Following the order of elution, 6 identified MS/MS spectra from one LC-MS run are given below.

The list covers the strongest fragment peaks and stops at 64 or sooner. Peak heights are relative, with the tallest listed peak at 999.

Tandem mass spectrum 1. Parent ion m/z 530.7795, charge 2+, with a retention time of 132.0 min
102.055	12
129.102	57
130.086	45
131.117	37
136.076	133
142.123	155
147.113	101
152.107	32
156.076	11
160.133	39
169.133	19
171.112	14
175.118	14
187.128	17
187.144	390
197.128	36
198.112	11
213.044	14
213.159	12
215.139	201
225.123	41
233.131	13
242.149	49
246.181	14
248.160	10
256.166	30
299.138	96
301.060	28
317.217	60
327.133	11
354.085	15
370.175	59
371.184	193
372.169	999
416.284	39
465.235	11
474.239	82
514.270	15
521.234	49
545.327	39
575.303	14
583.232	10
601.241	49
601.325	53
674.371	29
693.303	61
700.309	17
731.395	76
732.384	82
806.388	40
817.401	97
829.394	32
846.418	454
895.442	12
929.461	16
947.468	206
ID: ITN[+0.9840]GEEVAVK
P(correct): 99%
Other candidates: none close
Modifications: deamidation on N3; Precursor mass error: -0.3 ppm; From protein: Casein kinase I isoform alpha (CSNK1A1, P48729); Protein positions: 37-46; Taxon: Homo sapiens
Identified fragments:
102.055	12	Imm-E
129.102	57	y1-H2O
130.086	45	y1-NH3
131.117	37	n/a
136.076	133	n/a
142.123	155	n/a
147.113	101	y1
152.107	32	n/a
156.076	11	n/a
160.133	39	n/a
169.133	19	n/a
171.112	14	int. VA
175.118	14	n/a
187.128	17	n/a
187.144	390	a2
197.128	36	b2-H2O
198.112	11	n/a
213.044	14	n/a
213.159	12	n/a
215.139	201	b2
225.123	41	n/a
233.131	13	n/a
242.149	49	n/a
246.181	14	y2
248.160	10	n/a
256.166	30	n/a
299.138	96	n/a
301.060	28	n/a
317.217	60	y3
327.133	11	n/a
354.085	15	n/a
370.175	59	n/a
371.184	193	n/a
372.169	999	n/a
416.284	39	y4
465.235	11	y9-H2O 2+
474.239	82	y9 2+
514.270	15	n/a
521.234	49	n/a
545.327	39	y5
575.303	14	n/a
583.232	10	n/a
601.241	49	n/a
601.325	53	n/a
674.371	29	y6
693.303	61	n/a
700.309	17	n/a
731.395	76	y7
732.384	82	n/a
806.388	40	n/a
817.401	97	n/a
829.394	32	y8-NH3
846.418	454	y8
895.442	12	n/a
929.461	16	y9-H2O
947.468	206	y9

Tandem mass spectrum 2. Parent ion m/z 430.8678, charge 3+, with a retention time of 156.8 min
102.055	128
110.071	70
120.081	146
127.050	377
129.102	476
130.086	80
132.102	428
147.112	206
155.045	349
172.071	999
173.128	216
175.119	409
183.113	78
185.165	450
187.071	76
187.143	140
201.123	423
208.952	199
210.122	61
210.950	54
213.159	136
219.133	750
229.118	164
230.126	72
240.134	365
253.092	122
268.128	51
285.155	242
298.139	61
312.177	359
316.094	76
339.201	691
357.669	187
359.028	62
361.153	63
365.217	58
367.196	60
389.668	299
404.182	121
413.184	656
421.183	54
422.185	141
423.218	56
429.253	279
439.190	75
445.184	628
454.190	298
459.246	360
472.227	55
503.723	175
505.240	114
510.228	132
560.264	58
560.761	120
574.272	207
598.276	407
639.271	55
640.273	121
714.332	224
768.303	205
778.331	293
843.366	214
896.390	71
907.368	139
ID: GNLVEGM[+15.9949]DFHR
P(correct): 99%
Other candidates: none close
Modifications: oxidation on M7; Precursor mass error: -0.5 ppm
Identified fragments:
102.055	128	Imm-E
110.071	70	Imm-H
120.081	146	Imm-F
127.050	377	n/a
129.102	476	n/a
130.086	80	n/a
132.102	428	n/a
147.112	206	n/a
155.045	349	b2-NH3
172.071	999	b2
173.128	216	n/a
175.119	409	y1
183.113	78	n/a
185.165	450	n/a
187.071	76	n/a
187.143	140	n/a
201.123	423	n/a
208.952	199	n/a
210.122	61	n/a
210.950	54	n/a
213.159	136	n/a
219.133	750	n/a
229.118	164	n/a
230.126	72	y3 2+
240.134	365	n/a
253.092	122	n/a
268.128	51	b3-NH3
285.155	242	b3
298.139	61	n/a
312.177	359	y2
316.094	76	n/a
339.201	691	n/a
357.669	187	y6-CH4SO 2+
359.028	62	n/a
361.153	63	y5 2+
365.217	58	n/a
367.196	60	b4-NH3
389.668	299	y6 2+
404.182	121	n/a
413.184	656	n/a
421.183	54	n/a
422.185	141	n/a
423.218	56	n/a
429.253	279	n/a
439.190	75	n/a
445.184	628	y7-H2O 2+
454.190	298	y7 2+
459.246	360	y3
472.227	55	n/a
503.723	175	y8 2+
505.240	114	n/a
510.228	132	n/a
560.264	58	y9 2+
560.761	120	n/a
574.272	207	y4
598.276	407	n/a
639.271	55	n/a
640.273	121	n/a
714.332	224	y6-CH4SO
768.303	205	n/a
778.331	293	y6
843.366	214	n/a
896.390	71	n/a
907.368	139	y7

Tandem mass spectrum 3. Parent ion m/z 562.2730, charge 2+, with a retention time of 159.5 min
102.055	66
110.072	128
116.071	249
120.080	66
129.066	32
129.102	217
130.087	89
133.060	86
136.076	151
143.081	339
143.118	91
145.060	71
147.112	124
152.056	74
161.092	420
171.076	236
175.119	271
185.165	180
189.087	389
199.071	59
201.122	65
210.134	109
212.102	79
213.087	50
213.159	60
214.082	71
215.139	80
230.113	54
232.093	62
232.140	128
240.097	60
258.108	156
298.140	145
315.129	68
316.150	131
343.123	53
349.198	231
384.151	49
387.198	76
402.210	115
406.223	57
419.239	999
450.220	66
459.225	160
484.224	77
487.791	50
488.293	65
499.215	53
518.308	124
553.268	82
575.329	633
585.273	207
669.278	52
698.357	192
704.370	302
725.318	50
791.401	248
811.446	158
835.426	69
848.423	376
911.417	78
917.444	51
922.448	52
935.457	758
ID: STSGSEGVPFR
P(correct): 99%
Other candidates: none close
Modifications: none; Precursor mass error: +0.8 ppm; From protein: Ephrin type-A receptor 2 (EPHA2, P29317); Protein positions: 897-907; Taxon: Homo sapiens
Identified fragments:
102.055	66	Imm-E
110.072	128	n/a
116.071	249	n/a
120.080	66	Imm-F
129.066	32	n/a
129.102	217	n/a
130.087	89	n/a
133.060	86	n/a
136.076	151	n/a
143.081	339	n/a
143.118	91	n/a
145.060	71	int. SG
147.112	124	n/a
152.056	74	n/a
161.092	420	a2
171.076	236	b2-H2O
175.119	271	y1
185.165	180	n/a
189.087	389	b2
199.071	59	n/a
201.122	65	n/a
210.134	109	n/a
212.102	79	n/a
213.087	50	n/a
213.159	60	n/a
214.082	71	int. SGS-H2O
215.139	80	n/a
230.113	54	n/a
232.093	62	int. SGS
232.140	128	n/a
240.097	60	n/a
258.108	156	b3-H2O
298.140	145	n/a
315.129	68	b4-H2O
316.150	131	n/a
343.123	53	n/a
349.198	231	n/a
384.151	49	n/a
387.198	76	y7-H2O 2+
402.210	115	y3-NH3
406.223	57	n/a
419.239	999	y3
450.220	66	n/a
459.225	160	y9-H2O 2+
484.224	77	n/a
487.791	50	n/a
488.293	65	n/a
499.215	53	n/a
518.308	124	y4
553.268	82	precursor-H2O 2+
575.329	633	y5
585.273	207	n/a
669.278	52	n/a
698.357	192	n/a
704.370	302	y6
725.318	50	n/a
791.401	248	y7
811.446	158	n/a
835.426	69	n/a
848.423	376	y8
911.417	78	n/a
917.444	51	y9-H2O
922.448	52	n/a
935.457	758	y9

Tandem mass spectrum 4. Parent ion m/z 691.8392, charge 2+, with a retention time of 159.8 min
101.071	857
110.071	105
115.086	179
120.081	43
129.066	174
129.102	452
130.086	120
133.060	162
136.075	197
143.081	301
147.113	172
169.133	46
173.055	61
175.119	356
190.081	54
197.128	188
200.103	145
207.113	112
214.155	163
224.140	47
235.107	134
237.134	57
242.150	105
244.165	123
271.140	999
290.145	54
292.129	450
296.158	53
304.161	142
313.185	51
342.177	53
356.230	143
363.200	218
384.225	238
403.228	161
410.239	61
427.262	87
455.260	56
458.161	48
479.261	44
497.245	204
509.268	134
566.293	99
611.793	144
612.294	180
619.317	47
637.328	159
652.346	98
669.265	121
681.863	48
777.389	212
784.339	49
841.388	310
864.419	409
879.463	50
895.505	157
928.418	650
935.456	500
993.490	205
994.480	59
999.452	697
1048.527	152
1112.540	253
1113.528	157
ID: AAQIASGM[+15.9949]AYVER
P(correct): 99%
Other candidates: none close
Modifications: oxidation on M8; Precursor mass error: -1.6 ppm; From protein: Proto-oncogene tyrosine-protein kinase Src (SRC, P12931); Protein positions: 370-382; Taxon: Homo sapiens
Identified fragments:
101.071	857	Imm-Q
110.071	105	n/a
115.086	179	a2
120.081	43	n/a
129.066	174	n/a
129.102	452	n/a
130.086	120	n/a
133.060	162	n/a
136.075	197	Imm-Y
143.081	301	b2
147.113	172	n/a
169.133	46	n/a
173.055	61	n/a
175.119	356	y1
190.081	54	n/a
197.128	188	n/a
200.103	145	int. AQ
207.113	112	int. AY-CO
214.155	163	int. QI-CO
224.140	47	n/a
235.107	134	int. AY
237.134	57	n/a
242.150	105	int. QI
244.165	123	n/a
271.140	999	b3
290.145	54	n/a
292.129	450	n/a
296.158	53	n/a
304.161	142	y2
313.185	51	int. AQI
342.177	53	n/a
356.230	143	a4
363.200	218	n/a
384.225	238	b4
403.228	161	y3
410.239	61	n/a
427.262	87	n/a
455.260	56	b5
458.161	48	n/a
479.261	44	n/a
497.245	204	n/a
509.268	134	n/a
566.293	99	y4
611.793	144	y11-H2O 2+
612.294	180	y11-NH3 2+
619.317	47	y5-H2O
637.328	159	y5
652.346	98	n/a
669.265	121	n/a
681.863	48	n/a
777.389	212	y7-CH4SO
784.339	49	n/a
841.388	310	y7
864.419	409	y8-CH4SO
879.463	50	n/a
895.505	157	n/a
928.418	650	y8
935.456	500	y9-CH4SO
993.490	205	n/a
994.480	59	n/a
999.452	697	y9
1048.527	152	n/a
1112.540	253	y10
1113.528	157	n/a

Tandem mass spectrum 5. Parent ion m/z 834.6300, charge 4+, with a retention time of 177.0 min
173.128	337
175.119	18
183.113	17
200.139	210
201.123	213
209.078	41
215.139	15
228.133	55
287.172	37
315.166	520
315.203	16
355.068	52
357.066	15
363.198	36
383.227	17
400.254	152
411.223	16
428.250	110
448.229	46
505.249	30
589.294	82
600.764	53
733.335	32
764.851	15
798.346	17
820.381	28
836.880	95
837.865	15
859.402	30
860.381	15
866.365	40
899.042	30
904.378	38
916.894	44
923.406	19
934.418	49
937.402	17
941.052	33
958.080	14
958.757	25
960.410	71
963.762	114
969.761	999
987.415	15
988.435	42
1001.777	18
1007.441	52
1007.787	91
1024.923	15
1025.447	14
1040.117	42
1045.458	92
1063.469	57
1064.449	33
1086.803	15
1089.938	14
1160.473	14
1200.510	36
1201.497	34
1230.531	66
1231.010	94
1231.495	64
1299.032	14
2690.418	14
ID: SLNIPVNHGPQEESC[+57.0215]GSSQLHENSGSPETSR at M+1
P(correct): 90%
Other candidates: none close
Modifications: carbamidomethylation on C15; From protein: Receptor-interacting serine/threonine-protein kinase 2 (RIPK2, O43353); Protein positions: 332-362; Taxon: Homo sapiens
Identified fragments:
173.128	337	a2
175.119	18	y1
183.113	17	b2-H2O
200.139	210	int. LN-CO
201.123	213	b2
209.078	41	n/a
215.139	15	n/a
228.133	55	int. LN
287.172	37	a3
315.166	520	b3
315.203	16	n/a
355.068	52	n/a
357.066	15	n/a
363.198	36	y3
383.227	17	n/a
400.254	152	a4
411.223	16	b4-NH3
428.250	110	b4
448.229	46	int. PVNH
505.249	30	int. PVNHG
589.294	82	y5
600.764	53	y11 2+
733.335	32	y7
764.851	15	y14 2+
798.346	17	n/a
820.381	28	y8
836.880	95	y16 2+
837.865	15	n/a
859.402	30	n/a
860.381	15	b16 2+
866.365	40	y24 3+
899.042	30	n/a
904.378	38	y25 3+
916.894	44	y17 2+
923.406	19	n/a
934.418	49	y9
937.402	17	y26 3+
941.052	33	n/a
958.080	14	n/a
958.757	25	n/a
960.410	71	y18 2+
963.762	114	n/a
969.761	999	y27 3+
987.415	15	n/a
988.435	42	n/a
1001.777	18	n/a
1007.441	52	y28 3+
1007.787	91	n/a
1024.923	15	y19 2+
1025.447	14	n/a
1040.117	42	n/a
1045.458	92	y29 3+
1063.469	57	y10
1064.449	33	n/a
1086.803	15	n/a
1089.938	14	n/a
1160.473	14	n/a
1200.510	36	y11
1201.497	34	n/a
1230.531	66	y23 2+
1231.010	94	n/a
1231.495	64	n/a
1299.032	14	y24 2+
2690.418	14	n/a

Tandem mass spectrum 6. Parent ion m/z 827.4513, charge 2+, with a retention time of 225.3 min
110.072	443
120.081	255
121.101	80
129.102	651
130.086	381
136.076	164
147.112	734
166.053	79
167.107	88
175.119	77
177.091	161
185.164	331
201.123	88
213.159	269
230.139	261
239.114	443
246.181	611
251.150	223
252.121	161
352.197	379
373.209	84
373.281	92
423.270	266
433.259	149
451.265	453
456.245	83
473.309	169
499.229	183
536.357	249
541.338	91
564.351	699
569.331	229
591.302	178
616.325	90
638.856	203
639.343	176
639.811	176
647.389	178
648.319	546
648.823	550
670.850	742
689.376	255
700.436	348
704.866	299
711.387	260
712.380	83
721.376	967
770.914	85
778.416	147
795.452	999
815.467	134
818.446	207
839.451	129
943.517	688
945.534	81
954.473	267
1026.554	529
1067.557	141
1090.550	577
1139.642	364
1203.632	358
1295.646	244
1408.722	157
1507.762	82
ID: LVTHLM[+15.9949]GADLNNIVK
P(correct): 99%
Other candidates: none close
Modifications: oxidation on M6; Precursor mass error: -2.4 ppm; From protein: Mitogen-activated protein kinase 14 (MAPK14, Q16539); Protein positions: 104-118; Taxon: Homo sapiens
Identified fragments:
110.072	443	Imm-H
120.081	255	n/a
121.101	80	n/a
129.102	651	y1-H2O
130.086	381	y1-NH3
136.076	164	n/a
147.112	734	y1
166.053	79	n/a
167.107	88	n/a
175.119	77	n/a
177.091	161	n/a
185.164	331	a2
201.123	88	int. VT
213.159	269	b2
230.139	261	n/a
239.114	443	int. TH
246.181	611	y2
251.150	223	int. HL
252.121	161	n/a
352.197	379	int. THL
373.209	84	n/a
373.281	92	n/a
423.270	266	a4
433.259	149	b4-H2O
451.265	453	b4
456.245	83	n/a
473.309	169	y4
499.229	183	int. THLM[+15.9949]
536.357	249	a5
541.338	91	n/a
564.351	699	b5
569.331	229	n/a
591.302	178	b11 2+
616.325	90	n/a
638.856	203	y12-CH4SO 2+
639.343	176	n/a
639.811	176	b12-NH3 2+
647.389	178	b6-CH4SO
648.319	546	b12 2+
648.823	550	b12 2+ isotope
670.850	742	y12 2+
689.376	255	y13-CH4SO 2+
700.436	348	y6
704.866	299	b13 2+
711.387	260	b6
712.380	83	y13-H2O 2+
721.376	967	y13 2+
770.914	85	y14 2+
778.416	147	n/a
795.452	999	precursor-CH4SO 2+
815.467	134	y7
818.446	207	precursor-H2O 2+
839.451	129	b8
943.517	688	y9
945.534	81	n/a
954.473	267	b9
1026.554	529	y10-CH4SO
1067.557	141	b10
1090.550	577	y10
1139.642	364	y11-CH4SO
1203.632	358	y11
1295.646	244	b12
1408.722	157	b13
1507.762	82	n/a

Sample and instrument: The sample under study is from Homo sapiens. Experimental condition: extract: multidrug inhibitor bead kinase enrichment; method: 2 m monolithic silica-C18 column, Q Exactive. Spectra were acquired by HCD fragmentation.